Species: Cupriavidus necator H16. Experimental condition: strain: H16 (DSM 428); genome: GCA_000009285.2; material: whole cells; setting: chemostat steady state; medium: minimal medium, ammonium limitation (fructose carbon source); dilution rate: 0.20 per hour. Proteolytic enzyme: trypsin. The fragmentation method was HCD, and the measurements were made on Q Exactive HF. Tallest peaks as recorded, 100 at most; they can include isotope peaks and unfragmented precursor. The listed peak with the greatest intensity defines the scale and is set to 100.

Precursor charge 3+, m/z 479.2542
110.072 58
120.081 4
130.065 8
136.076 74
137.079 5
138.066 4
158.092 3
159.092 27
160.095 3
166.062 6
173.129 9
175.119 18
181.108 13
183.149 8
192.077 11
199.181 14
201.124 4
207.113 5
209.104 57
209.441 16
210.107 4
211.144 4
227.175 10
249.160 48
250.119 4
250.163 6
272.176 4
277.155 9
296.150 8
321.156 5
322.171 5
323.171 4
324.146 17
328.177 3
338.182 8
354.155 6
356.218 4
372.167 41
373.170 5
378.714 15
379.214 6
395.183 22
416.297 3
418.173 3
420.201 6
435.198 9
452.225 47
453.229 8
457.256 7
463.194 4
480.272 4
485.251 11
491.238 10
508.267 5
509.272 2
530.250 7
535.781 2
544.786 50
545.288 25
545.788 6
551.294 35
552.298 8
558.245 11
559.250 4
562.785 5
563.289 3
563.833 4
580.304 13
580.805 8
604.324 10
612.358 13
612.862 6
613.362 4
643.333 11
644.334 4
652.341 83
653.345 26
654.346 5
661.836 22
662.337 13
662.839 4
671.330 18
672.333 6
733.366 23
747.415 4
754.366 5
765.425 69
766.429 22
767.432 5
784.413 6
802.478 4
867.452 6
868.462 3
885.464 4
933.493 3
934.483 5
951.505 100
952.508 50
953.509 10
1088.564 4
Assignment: LYAHWITVNYR
Est. probability: 99%
Competing matches: n/a
Formula: C69H98N18O16
Precursor error: -0.0 ppm
Explained intensity: 82%
Bond coverage: 10 of 10
Protein's organism: Cupriavidus necator
Stretches of unproven order: none
Ions assigned: 110.072 imm. H, 136.076 imm. Y, 137.079 imm. Y 13C, 158.092 y1-NH3, 159.092 imm. W, 160.095 imm. W 13C, 173.129 internal TV-CO, 175.119 y1, 181.108 internal AH-CO, 201.124 internal TV, 209.104 internal AH, 210.107 internal AH 13C, 249.160 a2, 250.163 a2 13C, 277.155 b2, 296.150 internal HW-CO, 321.156 y2-NH3, 324.146 internal HW, 338.182 y2, 372.167 internal YAH, 373.170 internal YAH 13C, 395.183 internal AHW, 435.198 y3-NH3, 452.225 y3, 453.229 y3 13C, 457.256 a4, 485.251 b4, 508.267 internal AHWI, 509.272 internal AHWI 13C, 535.781 y8-H2O^2, 544.786 y8^2, 545.288 y8^2 13C, 545.788 y8^2 13C2, 551.294 y4, 552.298 y4 13C, 558.245 internal YAHW, 559.250 internal YAHW 13C, 580.304 y9^2, 580.805 y9^2 13C, 643.333 a5, 644.334 a5 13C, 652.341 y5, 653.345 y5 13C, 654.346 y5 13C2, 661.836 y10^2, 662.337 y10^2 13C, 662.839 y10^2 13C2, 671.330 b5, 672.333 b5 13C, 747.415 y6-H2O, 765.425 y6, 766.429 y6 13C, 767.432 y6 13C2, 784.413 b6, 867.452 b7-H2O, 868.462 b7-H2O 13C, 885.464 b7, 933.493 y7-H2O, 934.483 y7-NH3, 951.505 y7, 952.508 y7 13C, 953.509 y7 13C2, 1088.564 y8